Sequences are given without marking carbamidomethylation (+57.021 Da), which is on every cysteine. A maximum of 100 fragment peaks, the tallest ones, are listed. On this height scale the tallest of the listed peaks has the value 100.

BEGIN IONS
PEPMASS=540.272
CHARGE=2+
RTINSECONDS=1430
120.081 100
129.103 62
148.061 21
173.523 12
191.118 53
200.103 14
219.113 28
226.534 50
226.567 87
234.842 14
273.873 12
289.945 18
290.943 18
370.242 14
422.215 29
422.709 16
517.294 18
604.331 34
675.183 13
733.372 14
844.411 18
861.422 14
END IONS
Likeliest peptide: FAQESGAKIE
Conf.: near certain, 99%
Modifications: none
Formula: C47H74N12O17
Monoisotopic mass: 1078.5295 Da
Protein match: Ornithine carbamoyltransferase (SAMN02745226_01553, A0A1M7T590)
Position in protein: 204-213
Organism: Fervidobacterium gondwanense
Termini: one end was not made by the enzyme
Residues whose order the peaks leave open: F1-A2, G6-I9
Assignments: 120.08 immonium F; 148.06 y1; 191.12 a2; 200.10 int. AQ; 219.11 b2; 422.22 y8-H2O 2+; 422.71 y8-NH3 2+; 517.29 y5; 604.33 y6; 733.37 y7; 844.41 y8-NH3; 861.42 y8

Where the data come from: Species of origin: Fervidobacterium gondwanense DSM 13020. Sample conditions: strain: DSM 13020; genome: CP126501. For digestion, trypsin was used. The peptides were measured on Orbitrap Exploris 480.